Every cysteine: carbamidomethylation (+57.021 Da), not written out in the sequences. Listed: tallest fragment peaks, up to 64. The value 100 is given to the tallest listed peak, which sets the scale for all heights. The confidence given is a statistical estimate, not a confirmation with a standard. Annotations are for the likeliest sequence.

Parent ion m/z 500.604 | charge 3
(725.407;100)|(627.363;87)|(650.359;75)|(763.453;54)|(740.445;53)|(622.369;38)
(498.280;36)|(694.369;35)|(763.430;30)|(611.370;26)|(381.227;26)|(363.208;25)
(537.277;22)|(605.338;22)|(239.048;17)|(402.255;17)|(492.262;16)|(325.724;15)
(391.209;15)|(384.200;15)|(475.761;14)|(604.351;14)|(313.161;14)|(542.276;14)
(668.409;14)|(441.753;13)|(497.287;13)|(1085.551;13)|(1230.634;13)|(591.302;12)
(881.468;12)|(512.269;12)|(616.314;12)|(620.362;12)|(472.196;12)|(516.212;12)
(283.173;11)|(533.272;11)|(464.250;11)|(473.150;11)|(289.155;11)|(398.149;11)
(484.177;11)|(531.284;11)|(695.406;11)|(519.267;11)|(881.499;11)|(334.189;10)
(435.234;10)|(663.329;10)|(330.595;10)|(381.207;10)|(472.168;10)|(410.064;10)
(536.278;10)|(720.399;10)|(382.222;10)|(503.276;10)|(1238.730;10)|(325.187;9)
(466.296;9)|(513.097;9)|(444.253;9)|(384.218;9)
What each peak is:
y(4) 498.28
y(5) 611.37
y(7) 725.41
y(7)²⁺ 363.21
y(9) 881.50
y(11)²⁺ 542.28
y(12) 1230.63
y(10)-H2O²⁺ 475.76
y(11)-H2O²⁺ 533.27
Possible identities:
  IGVFDSGVGGLSVHR (confidence 90%)
Calculated mass: 1498.7892 Da; Explained intensity: 21%

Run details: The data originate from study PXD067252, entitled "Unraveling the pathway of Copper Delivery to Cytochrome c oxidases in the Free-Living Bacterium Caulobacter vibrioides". Organism of origin: Caulobacter vibrioides NA1000. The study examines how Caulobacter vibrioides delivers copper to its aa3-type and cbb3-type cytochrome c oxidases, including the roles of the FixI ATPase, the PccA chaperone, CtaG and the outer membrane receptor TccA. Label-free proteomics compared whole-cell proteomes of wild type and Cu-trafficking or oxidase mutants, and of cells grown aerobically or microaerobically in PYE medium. The sample: strain: NA1000; material: whole cells. Protein digestion was performed with trypsin. Instrument of acquisition: timsTOF Pro.